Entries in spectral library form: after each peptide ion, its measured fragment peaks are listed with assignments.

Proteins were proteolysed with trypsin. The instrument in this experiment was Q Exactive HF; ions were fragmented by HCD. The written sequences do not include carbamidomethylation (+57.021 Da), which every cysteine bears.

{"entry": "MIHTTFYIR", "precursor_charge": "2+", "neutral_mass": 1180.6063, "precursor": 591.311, "mz": [120.081, 129.102, 130.086, 136.076, 143.118, 147.113, 158.092, 159.092, 166.061, 169.134, 172.116, 173.130, 175.119, 187.144, 195.089, 197.128, 201.124, 212.103, 215.140, 217.137, 219.150, 239.114, 247.144, 251.151, 271.178, 364.181, 382.191, 451.270, 460.245, 469.251, 598.337, 699.384, 756.406, 771.406, 782.421, 800.432, 810.413, 889.482, 919.478, 937.490], "relInt": [59, 43, 13, 51, 12, 19, 9, 9, 9, 14, 24, 8, 50, 8, 9, 11, 12, 7, 9, 64, 14, 21, 7, 15, 7, 11, 24, 6, 13, 8, 13, 46, 7, 6, 8, 100, 20, 8, 10, 47], "label": ["immonium F", "", "", "immonium Y", "", "", "y1-NH3", "", "", "", "", "", "y1", "", "", "", "", "", "", "a2", "", "internal-HT", "", "internal-IH", "y2-NH3", "b3-H2O", "b3", "y3", "y7-H2O++", "y7++", "y4", "y5", "", "", "y6-H2O", "y6", "", "", "y7-H2O", "y7"]}
Probability: 0.99

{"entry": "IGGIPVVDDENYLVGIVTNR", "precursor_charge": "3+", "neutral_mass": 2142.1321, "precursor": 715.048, "mz": [120.081, 129.102, 136.076, 143.118, 147.113, 157.134, 159.092, 169.133, 171.113, 175.119, 183.149, 185.129, 185.164, 197.128, 199.180, 200.139, 201.123, 228.134, 249.160, 270.182, 272.135, 296.197, 313.224, 341.218, 344.145, 373.184, 390.210, 411.224, 489.278, 526.251, 602.364, 636.411, 655.293, 659.384, 758.452, 769.335, 871.538, 932.395, 1109.547, 1272.611], "relInt": [17, 11, 100, 15, 7, 9, 5, 12, 9, 16, 4, 4, 7, 13, 5, 9, 5, 27, 6, 6, 4, 5, 30, 9, 4, 5, 15, 7, 28, 6, 13, 4, 5, 96, 58, 9, 15, 11, 14, 7], "label": ["", "", "immonium Y", "a2", "", "", "", "internal-PV-CO", "b2", "y1", "", "", "", "internal-PV", "", "a3", "internal-VT", "b3", "", "internal-LVG", "y2-NH3", "internal-PVV", "a4", "b4", "", "y3-NH3", "y3", "internal-PVVD", "y4", "internal-PVVDD", "y5", "b7", "internal-PVVDDE", "y6", "y7", "", "y8", "", "b11", "b12"]}
Probability: 0.99

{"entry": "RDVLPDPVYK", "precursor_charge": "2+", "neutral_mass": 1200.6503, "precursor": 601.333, "mz": [120.081, 129.102, 130.086, 136.076, 147.113, 157.109, 157.133, 159.092, 169.134, 175.119, 186.123, 197.129, 201.124, 213.087, 229.118, 260.197, 272.135, 292.166, 310.176, 342.203, 360.192, 397.213, 409.253, 456.298, 467.263, 484.289, 506.298, 598.370, 624.384, 678.335, 679.341, 696.368, 746.384, 793.422, 859.470, 864.495, 892.490, 958.534, 1027.557, 1055.547], "relInt": [8, 31, 18, 37, 34, 2, 2, 2, 9, 10, 2, 11, 2, 5, 3, 2, 3, 6, 48, 3, 5, 2, 3, 2, 2, 11, 31, 2, 7, 2, 7, 100, 3, 5, 3, 19, 19, 2, 4, 4], "label": ["", "y1-H2O", "y1-NH3", "immonium Y", "y1", "", "", "", "internal-PV-CO", "", "", "internal-PV", "", "internal-PD", "", "", "b2", "y2-H2O", "y2", "", "internal-PVY", "b7++", "", "", "b4-NH3", "b4", "y4", "", "", "", "b6-NH3", "b6", "", "b7", "", "a8", "b8", "", "a9", "b9"]}
Probability: 0.99

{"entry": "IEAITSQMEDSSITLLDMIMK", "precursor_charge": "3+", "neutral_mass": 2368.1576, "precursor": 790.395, "mz": [120.081, 129.102, 130.086, 136.076, 147.113, 157.134, 159.091, 173.129, 185.093, 187.144, 197.129, 201.124, 215.139, 216.098, 217.082, 229.120, 243.135, 260.139, 278.154, 314.172, 329.146, 330.167, 342.204, 360.160, 391.241, 399.265, 427.257, 443.258, 473.245, 522.278, 637.304, 743.396, 750.390, 863.476, 964.522, 977.440, 978.443, 1077.605, 1164.628, 1278.596], "relInt": [53, 41, 33, 42, 60, 19, 34, 21, 18, 41, 20, 19, 88, 20, 27, 20, 99, 17, 49, 99, 18, 23, 19, 29, 22, 18, 22, 18, 20, 29, 46, 24, 73, 42, 100, 19, 24, 19, 16, 19], "label": ["", "y1-H2O", "y1-NH3", "", "y1", "", "", "internal-SI-CO", "", "", "", "internal-SI", "a2", "internal-SQ", "", "internal-LD", "b2", "", "y2", "b3", "", "", "internal-LLD", "internal-LDM", "y3", "", "b4", "", "internal-LLDM", "y4", "y5", "b7", "y6", "y7", "y8", "", "", "y9", "", ""]}
Probability: 0.99